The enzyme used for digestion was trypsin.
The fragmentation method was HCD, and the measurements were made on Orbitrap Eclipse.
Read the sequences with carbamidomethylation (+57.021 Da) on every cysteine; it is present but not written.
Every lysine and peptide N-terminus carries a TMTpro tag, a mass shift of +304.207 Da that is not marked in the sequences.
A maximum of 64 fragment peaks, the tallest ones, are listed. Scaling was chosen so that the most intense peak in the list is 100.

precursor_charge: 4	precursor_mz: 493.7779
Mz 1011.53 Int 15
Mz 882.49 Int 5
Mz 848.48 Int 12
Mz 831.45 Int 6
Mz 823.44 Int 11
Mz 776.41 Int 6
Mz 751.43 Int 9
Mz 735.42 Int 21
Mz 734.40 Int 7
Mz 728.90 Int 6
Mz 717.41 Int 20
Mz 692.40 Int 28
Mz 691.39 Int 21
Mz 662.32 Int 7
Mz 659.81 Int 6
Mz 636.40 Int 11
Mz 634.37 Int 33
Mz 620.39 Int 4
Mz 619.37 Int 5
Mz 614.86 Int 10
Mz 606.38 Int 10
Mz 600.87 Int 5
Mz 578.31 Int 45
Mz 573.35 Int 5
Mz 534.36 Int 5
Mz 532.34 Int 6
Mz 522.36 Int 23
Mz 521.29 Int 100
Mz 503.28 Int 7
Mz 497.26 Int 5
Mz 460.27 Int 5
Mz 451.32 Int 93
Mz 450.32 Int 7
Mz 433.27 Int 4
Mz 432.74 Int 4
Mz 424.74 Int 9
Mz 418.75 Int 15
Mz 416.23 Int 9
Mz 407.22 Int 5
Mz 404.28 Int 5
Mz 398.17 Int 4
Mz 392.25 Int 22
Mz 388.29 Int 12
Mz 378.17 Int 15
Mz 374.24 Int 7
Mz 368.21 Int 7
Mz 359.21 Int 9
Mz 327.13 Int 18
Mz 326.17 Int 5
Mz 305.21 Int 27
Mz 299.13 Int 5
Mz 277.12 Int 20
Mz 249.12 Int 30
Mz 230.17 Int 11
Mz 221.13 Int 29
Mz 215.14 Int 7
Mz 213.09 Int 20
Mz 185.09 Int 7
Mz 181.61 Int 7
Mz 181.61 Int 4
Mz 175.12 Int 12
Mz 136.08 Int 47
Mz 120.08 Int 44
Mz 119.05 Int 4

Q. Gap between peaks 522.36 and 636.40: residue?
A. Difference 114.04, in line with asparagine (N) (residue mass 114.04).

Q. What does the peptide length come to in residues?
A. Length: 12 residues.

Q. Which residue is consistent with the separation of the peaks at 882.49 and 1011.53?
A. The peaks are 129.04 apart, matching glutamate (E) with residue mass 129.04.

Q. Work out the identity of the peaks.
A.
ion	m/z
y1 +K	451.32
y2 +A	522.36
y3 +N	636.40
y4 +D	751.43
y5 +P	848.48
y5^2	424.74
b1 +S	392.25
b2 +E	521.29
b3 +I	634.37
b4 +T	735.42
b5 +F	882.49
b6 +E	1011.53
y3-17	619.37
y4-17	734.40
y5-17	831.45
y5-17^2	416.23
b2-18	503.28
b4-18	717.41
a3	606.38
int PD-28	185.09
int PD	213.09
int IT	215.14
int TF-28	221.13
int TF	249.12
int FE	277.12
int LPD	326.17
int PDN	327.13
int TFE	378.17
int PDNA	398.17
immonium F	120.08
cleaved tag	305.21

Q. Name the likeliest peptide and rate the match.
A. SEITFELPDNAK, firm

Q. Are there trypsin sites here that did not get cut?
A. The peptide contains none.

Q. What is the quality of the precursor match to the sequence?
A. The error is +0.8 ppm, given a calculated m/z of 493.7775.